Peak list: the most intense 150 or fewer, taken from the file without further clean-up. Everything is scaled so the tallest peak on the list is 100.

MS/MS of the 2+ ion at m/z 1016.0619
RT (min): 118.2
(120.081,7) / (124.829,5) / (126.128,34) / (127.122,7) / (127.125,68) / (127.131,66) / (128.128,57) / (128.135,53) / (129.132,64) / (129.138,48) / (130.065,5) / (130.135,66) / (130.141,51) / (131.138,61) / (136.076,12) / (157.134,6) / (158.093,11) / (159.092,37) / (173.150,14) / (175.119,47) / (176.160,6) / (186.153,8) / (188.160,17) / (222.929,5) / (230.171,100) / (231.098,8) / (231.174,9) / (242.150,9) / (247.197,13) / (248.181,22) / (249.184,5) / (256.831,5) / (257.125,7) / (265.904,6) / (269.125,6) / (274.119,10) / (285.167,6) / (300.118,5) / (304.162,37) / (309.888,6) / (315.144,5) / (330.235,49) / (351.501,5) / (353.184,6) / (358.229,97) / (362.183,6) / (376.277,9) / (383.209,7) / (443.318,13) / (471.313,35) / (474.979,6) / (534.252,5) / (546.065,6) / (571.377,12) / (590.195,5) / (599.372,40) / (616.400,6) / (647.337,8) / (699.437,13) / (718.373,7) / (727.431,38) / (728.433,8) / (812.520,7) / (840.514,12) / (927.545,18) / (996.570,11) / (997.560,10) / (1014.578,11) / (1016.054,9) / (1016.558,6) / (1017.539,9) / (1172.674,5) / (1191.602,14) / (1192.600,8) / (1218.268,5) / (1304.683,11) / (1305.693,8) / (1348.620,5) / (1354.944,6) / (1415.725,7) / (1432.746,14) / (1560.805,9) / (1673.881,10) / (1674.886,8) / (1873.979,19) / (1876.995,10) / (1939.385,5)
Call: [+229.1629]-QLQQLSSWLALTEER
Confidence: 0.99
PTMs: a TMT 6/10/11-plex tag on the N-terminus; Molecular formula: C87[13C]4H148N23[15N]O28; Precursor mass error: +4.6 ppm; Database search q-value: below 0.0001; From protein: Utrophin (Utrn, E9Q6R7); Measured neutral mass: 2030.109 Da
Fragment assignments:
ion	m/z
reporter ion	126.128
reporter ion	127.122
reporter ion	127.125
reporter ion	127.131
reporter ion	128.128
reporter ion	128.135
reporter ion	129.132
reporter ion	129.138
reporter ion	130.135
reporter ion	130.141
reporter ion	131.138
y(1)-NH3	158.093
Imm-W	159.092
y(1)	175.119
cleaved tag	230.171
int TE	231.098
cleaved tag isotope	231.174
int LQ	242.150
int QQ	257.125
int SW	274.119
y(2)	304.162
a(1)	330.235
b(1)	358.229
a(2)	443.318
b(2)	471.313
y(4)	534.252
a(3)	571.377
b(3)	599.372
y(5)	647.337
a(4)	699.437
y(6)	718.373
b(4)	727.431
b(4) isotope	728.433
a(5)	812.520
b(5)	840.514
b(6)	927.545
b(7)-H2O	996.570
b(7)-NH3	997.560
precursor(2+)	1016.054
precursor(2+) isotope	1016.558
y(10)	1191.602
y(10) isotope	1192.600
y(11)	1304.683
y(11) isotope	1305.693
y(12)-NH3	1415.725
y(12)	1432.746
y(13)	1560.805
y(14)	1673.881
y(14) isotope	1674.886

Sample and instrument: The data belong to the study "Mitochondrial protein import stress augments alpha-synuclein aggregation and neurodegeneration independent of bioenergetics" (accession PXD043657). Species of origin: Mus musculus. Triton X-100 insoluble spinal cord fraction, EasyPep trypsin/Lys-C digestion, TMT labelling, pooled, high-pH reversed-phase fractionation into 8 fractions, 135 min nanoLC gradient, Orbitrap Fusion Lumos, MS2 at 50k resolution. Conditions of this sample: material: spinal cord, Triton X-100 insoluble fraction; extract: 0.5% Triton X-100 insoluble fraction. The proteins underwent trypsin digestion. Instrument: Orbitrap Fusion Lumos.